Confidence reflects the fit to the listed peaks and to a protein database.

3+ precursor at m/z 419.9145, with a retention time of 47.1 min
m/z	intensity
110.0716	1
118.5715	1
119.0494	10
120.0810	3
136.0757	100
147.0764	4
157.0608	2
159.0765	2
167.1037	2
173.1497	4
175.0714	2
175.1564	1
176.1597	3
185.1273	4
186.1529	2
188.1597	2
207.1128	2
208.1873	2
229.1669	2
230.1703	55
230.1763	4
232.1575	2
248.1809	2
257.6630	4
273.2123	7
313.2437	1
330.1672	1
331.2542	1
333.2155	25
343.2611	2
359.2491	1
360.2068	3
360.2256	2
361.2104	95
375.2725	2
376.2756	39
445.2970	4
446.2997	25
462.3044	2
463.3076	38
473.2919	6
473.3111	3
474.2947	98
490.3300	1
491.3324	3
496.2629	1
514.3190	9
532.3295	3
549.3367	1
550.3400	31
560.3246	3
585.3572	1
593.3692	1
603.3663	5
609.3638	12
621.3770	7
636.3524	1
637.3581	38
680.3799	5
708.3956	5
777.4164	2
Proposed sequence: [TMT6plex]-MIYASSK[TMT6plex] 0.99
PTMs: a TMT 6/10/11-plex tag on the N-terminus and a TMT 6/10/11-plex tag on K7
Chemical formula: C51[13C]8H98N10[15N]2O15S
Monoisotopic mass: 1256.7204 Da
Mass error: +1.0 ppm
Share of listed intensity explained: 85%
Neutral mass: 1256.722 Da
Peak identities: [(136.0757, "Imm-Y"), (147.0764, "SS-CO internal"), (157.0608, "SS-H2O internal"), (159.0765, "AS internal"), (175.0714, "SS internal"), (230.1703, "whole tag"), (232.1575, "y_2 2+"), (333.2155, "a_1"), (359.2491, "y_1-NH3"), (361.2104, "b_1"), (376.2756, "y_1"), (445.2970, "y_2-H2O"), (446.2997, "a_2"), (463.3076, "y_2"), (474.2947, "b_2"), (532.3295, "y_3-H2O"), (550.3400, "y_3"), (603.3663, "y_4-H2O"), (609.3638, "a_3"), (621.3770, "y_4"), (637.3581, "b_3"), (708.3956, "b_4"), (777.4164, "b_5-H2O")]

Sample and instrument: Species: Homo sapiens. Conditions of this sample: run type: fraction series; material: cells; fraction: 6. The proteins had been digested by trypsin. Spectra were acquired by HCD fragmentation; the instrument was Q Exactive HF.